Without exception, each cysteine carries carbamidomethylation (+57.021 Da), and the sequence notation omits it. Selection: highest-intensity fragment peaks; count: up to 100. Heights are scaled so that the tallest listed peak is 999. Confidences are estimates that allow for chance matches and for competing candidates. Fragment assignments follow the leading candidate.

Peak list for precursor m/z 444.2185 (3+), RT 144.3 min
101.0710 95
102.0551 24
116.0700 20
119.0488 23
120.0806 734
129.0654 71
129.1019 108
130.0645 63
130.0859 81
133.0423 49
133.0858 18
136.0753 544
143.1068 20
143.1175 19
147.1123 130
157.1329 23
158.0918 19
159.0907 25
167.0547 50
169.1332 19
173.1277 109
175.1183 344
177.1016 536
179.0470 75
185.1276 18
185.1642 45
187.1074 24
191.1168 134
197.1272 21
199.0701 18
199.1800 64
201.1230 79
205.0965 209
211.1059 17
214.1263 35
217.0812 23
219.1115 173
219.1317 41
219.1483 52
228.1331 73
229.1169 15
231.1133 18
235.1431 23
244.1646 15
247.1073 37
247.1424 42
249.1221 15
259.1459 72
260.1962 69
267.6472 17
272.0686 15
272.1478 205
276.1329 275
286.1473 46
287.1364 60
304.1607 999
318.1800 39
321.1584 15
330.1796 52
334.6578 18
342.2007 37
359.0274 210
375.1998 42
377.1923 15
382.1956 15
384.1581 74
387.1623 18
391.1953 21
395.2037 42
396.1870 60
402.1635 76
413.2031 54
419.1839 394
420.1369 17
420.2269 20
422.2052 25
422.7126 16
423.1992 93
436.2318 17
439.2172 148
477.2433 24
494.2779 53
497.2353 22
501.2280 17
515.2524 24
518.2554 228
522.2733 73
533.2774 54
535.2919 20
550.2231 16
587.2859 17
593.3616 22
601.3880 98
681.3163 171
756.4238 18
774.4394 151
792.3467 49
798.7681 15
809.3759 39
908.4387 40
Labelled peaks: y1+ +R = 175.1183 | y2+ +E = 304.1607 | y3+ +N[+0.9840] = 419.1839 | y4+ +V = 518.2554 | y5+ +Y = 681.3163 | y6+ +Q = 809.3759 | y7+ +V = 908.4387 | b2+ +GF = 205.0965 | b3+ +A = 276.1329 | b4+ +F = 423.1992 | b5+ +V = 522.2733 | y1-NH3+ = 158.0918 | y2-H2O+ = 286.1473 | y2-NH3+ = 287.1364 | y3-NH3+ = 402.1635 | y4-NH3+ = 501.2280 | y6-NH3+ = 792.3467 | y6-H2O++ = 396.1870 | a2+ = 177.1016 | a4+ = 395.2037 | a5+ = 494.2779 | internal-FA-CO = 191.1168 | internal-FA = 219.1115 | internal-FV-CO = 219.1483 | internal-VQ = 228.1331 | internal-FV = 247.1424 | internal-AFV = 318.1800 | internal-FVQ = 375.1998 | internal-VQY = 391.1953 | imm. Q = 101.0710 | imm. E = 102.0551 | imm. F = 120.0806 | imm. Y = 136.0753
Proposed peptides:
1) GFAFVQYVN[+0.9840]ER	0.99
Elemental formula: C62H87N15O18 | Calculated monoisotopic mass: 1329.6354 Da | Mass error: -1.3 ppm | Share of listed intensity explained: 66% | Cleavages seen: 9 of 10 | Taxon: Homo sapiens | Neutral mass: 1329.634 Da | Stretches of unproven order: G1-F2

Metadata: The sample comes from Homo sapiens. The peptides result from digestion with trypsin. Ions fragmented via HCD.